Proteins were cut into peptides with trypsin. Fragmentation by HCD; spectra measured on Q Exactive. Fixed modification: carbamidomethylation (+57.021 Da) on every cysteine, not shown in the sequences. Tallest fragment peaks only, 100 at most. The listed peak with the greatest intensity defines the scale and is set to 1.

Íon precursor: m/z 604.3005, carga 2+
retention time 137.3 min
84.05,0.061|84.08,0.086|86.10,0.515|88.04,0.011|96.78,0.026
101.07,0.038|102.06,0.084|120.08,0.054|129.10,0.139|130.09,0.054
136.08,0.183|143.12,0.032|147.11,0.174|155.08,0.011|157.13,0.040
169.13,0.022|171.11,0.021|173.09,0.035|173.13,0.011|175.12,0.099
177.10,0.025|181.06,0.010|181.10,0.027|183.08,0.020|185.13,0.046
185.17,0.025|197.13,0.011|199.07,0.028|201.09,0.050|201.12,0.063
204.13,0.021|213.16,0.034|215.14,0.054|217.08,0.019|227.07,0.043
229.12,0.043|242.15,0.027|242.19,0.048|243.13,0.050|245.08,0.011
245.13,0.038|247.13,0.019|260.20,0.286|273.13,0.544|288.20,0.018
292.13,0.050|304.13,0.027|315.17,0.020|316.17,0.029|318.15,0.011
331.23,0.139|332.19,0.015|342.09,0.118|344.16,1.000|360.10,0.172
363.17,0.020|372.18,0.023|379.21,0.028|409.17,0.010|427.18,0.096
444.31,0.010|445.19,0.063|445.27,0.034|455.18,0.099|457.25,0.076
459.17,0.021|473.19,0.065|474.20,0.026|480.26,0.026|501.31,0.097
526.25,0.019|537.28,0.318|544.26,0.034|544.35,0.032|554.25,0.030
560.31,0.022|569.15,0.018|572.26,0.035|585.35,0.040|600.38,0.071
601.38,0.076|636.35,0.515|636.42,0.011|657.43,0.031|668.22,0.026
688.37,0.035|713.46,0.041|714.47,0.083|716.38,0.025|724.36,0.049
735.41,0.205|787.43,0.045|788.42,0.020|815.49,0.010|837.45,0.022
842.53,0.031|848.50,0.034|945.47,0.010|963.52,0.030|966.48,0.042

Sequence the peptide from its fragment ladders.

The 2+ precursor ion, m/z 604.3005, has neutral mass 1206.586 Da.

With water plus a proton (19.018) as the starting point, the y ladder from the C-terminus reads:
y1 175.12: +156.10 = R
y3 379.21: +204.09 = maybe F + G; order not shown
y4 480.26: +101.05 = T
y5 537.28: +57.02 = G
y6 636.35: +99.07 = V
y7 735.41: +99.06 = V
y8 848.50: +113.09 = L/I
y9 963.52: +115.02 = D
MH+ minus the last y ion: 244.07 = maybe D + E, or M(+15.99) + P; order not shown

b series, reading in from the N-terminus, initial value a proton (1.007):
b2 245.08: +244.07 = maybe D + E, or M(+15.99) + P; order not shown
b3 360.10: +115.02 = D
b4 473.19: +113.09 = L/I
b5 572.26: +99.07 = V

Partial sequence: [244.07 Da]DLVVGT[204.09 Da]R. Any L could be I.

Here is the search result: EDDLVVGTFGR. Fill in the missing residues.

244.07: ED, 244.070 by calculation
204.09: FG, 204.090 by calculation
Total: 1206.588 Da calculated, 1206.586 Da from the precursor.

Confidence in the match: secure, 99%
Fragment annotation:
imm L/I 86.10
y6 636.35
y5 537.28
y7 735.41
b3 360.10
b3-H2O 342.09
y1 175.12
b4-H2O 455.18
a1 102.06
b4 473.19
a4 445.19
imm E-H2O 84.05
imm F 120.08
b2-H2O 227.07
b5 572.26
a5 544.26
y8 848.50
b5-H2O 554.25
y9 963.52
y3 379.21
y4 480.26
a2 217.08
imm D 88.04
b2 245.08